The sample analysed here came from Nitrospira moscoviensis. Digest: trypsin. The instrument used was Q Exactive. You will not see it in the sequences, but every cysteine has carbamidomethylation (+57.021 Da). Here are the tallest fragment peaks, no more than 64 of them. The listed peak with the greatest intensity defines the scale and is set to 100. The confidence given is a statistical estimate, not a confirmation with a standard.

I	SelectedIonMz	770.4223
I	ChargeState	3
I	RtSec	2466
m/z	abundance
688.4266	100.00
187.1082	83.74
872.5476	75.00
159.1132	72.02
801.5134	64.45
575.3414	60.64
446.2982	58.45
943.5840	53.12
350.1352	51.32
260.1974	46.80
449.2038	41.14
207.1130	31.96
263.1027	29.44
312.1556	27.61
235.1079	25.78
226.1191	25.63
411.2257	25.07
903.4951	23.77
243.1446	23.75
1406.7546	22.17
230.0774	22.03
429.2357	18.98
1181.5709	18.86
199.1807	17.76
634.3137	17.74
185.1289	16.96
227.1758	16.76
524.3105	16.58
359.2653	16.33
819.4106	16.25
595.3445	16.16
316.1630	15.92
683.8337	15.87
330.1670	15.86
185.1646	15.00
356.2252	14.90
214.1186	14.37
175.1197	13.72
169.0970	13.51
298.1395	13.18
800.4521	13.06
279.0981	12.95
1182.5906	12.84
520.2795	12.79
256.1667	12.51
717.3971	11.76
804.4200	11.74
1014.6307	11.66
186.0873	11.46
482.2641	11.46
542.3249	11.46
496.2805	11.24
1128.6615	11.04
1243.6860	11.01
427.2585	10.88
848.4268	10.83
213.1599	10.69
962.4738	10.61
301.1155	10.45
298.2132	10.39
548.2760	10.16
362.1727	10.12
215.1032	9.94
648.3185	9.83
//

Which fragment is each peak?
y2 +IK = 260.1974 | y3 +V = 359.2653 | y4 +S = 446.2982 | y5 +E = 575.3414 | y6 +I = 688.4266 | y7 +I = 801.5134 | y8 +A = 872.5476 | y9 +A = 943.5840 | y10 +A = 1014.6307 | y11 +N = 1128.6615 | y12 +D = 1243.6860 | y13 +Y = 1406.7546 | b2 +VS = 187.1082 | b4 +FD = 449.2038 | b5 +V = 548.2760 | b8 +NKL = 903.4951 | b11++ +YDN = 648.3185 | b12++ +A = 683.8337 | b2-H2O = 169.0970 | b3-H2O = 316.1630 | a2 = 159.1132 | a5 = 520.2795 | internal AI = 185.1289 | internal VI-CO = 185.1646 | internal NA = 186.0873 | internal II-CO = 199.1807 | internal SF-CO = 207.1130 | internal VI = 213.1599 | internal VN = 214.1186 | internal DV = 215.1032 | internal II = 227.1758 | internal DN = 230.0774 | internal SF = 235.1079 | internal NK = 243.1446 | internal AAI = 256.1667 | internal FD = 263.1027 | internal YD = 279.0981 | internal AII = 298.2132 | internal DNA = 301.1155 | internal IES-H2O = 312.1556 | internal IES = 330.1670 | internal SFD = 350.1352 | internal FDV = 362.1727 | internal AIIE = 427.2585 | internal IESV = 429.2357

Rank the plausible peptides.
  VSFDVNKLYDNAAAIIESVIK, probability 99%

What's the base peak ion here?
m/z 688.4266 represents y6, namely the last 6 residues (IESVIK), charge 1+.

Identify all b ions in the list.
b2, b4, b5, b8, b11 and b12.

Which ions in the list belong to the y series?
y2, y3, y4, y5, y6, y7, y8, y9, y10, y11, y12 and y13.

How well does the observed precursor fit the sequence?
Theoretical m/z 770.4178; mass error +5.9 ppm.